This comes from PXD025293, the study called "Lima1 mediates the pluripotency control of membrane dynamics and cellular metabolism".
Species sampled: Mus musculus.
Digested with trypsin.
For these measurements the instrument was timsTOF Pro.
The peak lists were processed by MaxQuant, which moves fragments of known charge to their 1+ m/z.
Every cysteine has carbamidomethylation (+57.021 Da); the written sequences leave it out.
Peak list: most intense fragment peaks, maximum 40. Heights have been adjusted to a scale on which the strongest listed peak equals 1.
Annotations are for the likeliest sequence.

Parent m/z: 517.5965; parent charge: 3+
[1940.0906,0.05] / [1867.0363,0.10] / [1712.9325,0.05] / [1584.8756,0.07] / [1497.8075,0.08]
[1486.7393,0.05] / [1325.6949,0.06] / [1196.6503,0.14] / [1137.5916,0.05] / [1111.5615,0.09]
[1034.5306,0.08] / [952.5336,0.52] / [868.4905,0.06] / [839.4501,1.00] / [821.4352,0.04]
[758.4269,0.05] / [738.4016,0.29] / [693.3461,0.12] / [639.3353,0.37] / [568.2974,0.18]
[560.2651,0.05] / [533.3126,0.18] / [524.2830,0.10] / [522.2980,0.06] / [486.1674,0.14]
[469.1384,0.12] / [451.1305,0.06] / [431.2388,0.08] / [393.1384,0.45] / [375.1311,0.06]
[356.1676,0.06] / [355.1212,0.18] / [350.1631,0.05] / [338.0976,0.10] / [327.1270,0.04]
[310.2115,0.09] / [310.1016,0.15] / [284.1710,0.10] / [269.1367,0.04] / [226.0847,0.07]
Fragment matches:
- 226.08: b2
- 284.17: y2
- 327.13: a3
- 338.10: b3-NH3
- 355.12: b3
- 356.17: int. AHF
- 375.13: int. NEM
- 431.24: y3
- 469.14: b4-NH3
- 486.17: b4
- 533.31: y9++
- 568.30: y4
- 639.34: y5
- 738.40: y6
- 821.44: y7-H2O
- 839.45: y7
- 952.53: y8
- 1196.65: y10
- 1325.69: y11
Suggested sequence: (pyro)-ENEMLITVAHFHK - likely